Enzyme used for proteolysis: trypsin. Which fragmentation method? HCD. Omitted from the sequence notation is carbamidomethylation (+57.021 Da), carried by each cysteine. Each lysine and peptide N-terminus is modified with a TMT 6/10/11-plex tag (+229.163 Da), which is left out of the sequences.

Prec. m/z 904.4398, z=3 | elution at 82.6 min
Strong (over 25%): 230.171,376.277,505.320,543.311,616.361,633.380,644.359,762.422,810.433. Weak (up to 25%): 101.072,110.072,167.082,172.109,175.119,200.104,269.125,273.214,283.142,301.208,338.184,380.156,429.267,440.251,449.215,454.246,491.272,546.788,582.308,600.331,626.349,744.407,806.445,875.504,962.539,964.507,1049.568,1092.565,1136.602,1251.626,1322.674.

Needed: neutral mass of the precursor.
2710.298 Da, obtained as 3 × (m/z − 1.00728).

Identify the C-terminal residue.
That is lysine (K).

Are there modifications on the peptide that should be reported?
Affirmative: phosphorylation on S6.

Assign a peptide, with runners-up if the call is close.
AQNTPS[+79.9663]PGQAQADSSSLEQEK
Confidence: firm

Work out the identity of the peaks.
m/z 101.072: immonium Q
m/z 172.109: internal QA-CO
m/z 200.104: internal QA
m/z 230.171: cleaved tag
m/z 273.214: a1
m/z 283.142: internal PGQ
m/z 301.208: b1
m/z 376.277: y1
m/z 429.267: b2
m/z 505.320: y2
m/z 543.311: b3
m/z 616.361: a4
m/z 626.349: b4-H2O
m/z 633.380: y3
m/z 644.359: b4
m/z 744.407: y4-H2O
m/z 762.422: y4
m/z 810.433: b6-H3PO4
m/z 875.504: y5
m/z 962.539: y6
m/z 964.507: b8-H3PO4
m/z 1049.568: y7
m/z 1092.565: b9-H3PO4
m/z 1136.602: y8
m/z 1251.626: y9
m/z 1322.674: y10

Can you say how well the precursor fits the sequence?
The error is +4.5 ppm, given a calculated m/z of 904.4357.